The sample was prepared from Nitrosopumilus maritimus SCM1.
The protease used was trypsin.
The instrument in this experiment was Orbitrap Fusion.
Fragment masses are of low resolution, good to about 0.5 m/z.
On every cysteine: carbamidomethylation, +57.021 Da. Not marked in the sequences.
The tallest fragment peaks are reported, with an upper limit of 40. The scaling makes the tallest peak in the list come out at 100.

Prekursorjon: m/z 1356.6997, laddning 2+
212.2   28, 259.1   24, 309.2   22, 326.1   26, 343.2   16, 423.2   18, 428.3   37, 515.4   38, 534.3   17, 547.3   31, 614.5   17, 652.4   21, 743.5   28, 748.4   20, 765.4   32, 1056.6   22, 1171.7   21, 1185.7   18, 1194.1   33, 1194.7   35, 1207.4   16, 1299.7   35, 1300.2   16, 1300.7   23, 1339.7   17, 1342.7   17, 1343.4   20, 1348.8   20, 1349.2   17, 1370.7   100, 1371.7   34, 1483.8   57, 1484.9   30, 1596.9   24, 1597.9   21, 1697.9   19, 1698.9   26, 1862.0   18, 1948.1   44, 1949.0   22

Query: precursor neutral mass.
2711.385 Da, the result of (m/z minus 1.00728) times 2.

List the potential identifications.
NPNPQTLSYTLIAQDAEIEVSPGVR
Est. probability: 0.99

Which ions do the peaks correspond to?
y13 at 1370.7, y14 at 1483.8, y18 at 1948.1, y5 at 515.4, y4 at 428.3, y12 at 1299.7, y13 13C at 1371.7, y22++ at 1194.1, b7 at 765.4, y14 13C at 1484.9, y7 at 743.5, b2 at 212.2, b3 at 326.1, y15 at 1596.9, y18 13C at 1949.0, y10 at 1056.6, b3-NH3 at 309.2, y11 at 1171.7, y15 13C at 1597.9, b6 at 652.4, b7-NH3 at 748.4, y16 at 1697.9, b4 at 423.2, b5-NH3 at 534.3, b12 at 1342.7, y6 at 614.5

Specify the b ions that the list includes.
b2, b3, b4, b6, b7 and b12.

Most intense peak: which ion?
The ion observed at m/z 1370.7 is y13. It represents the last 13 residues (AQDAEIEVSPGVR), charge 1+.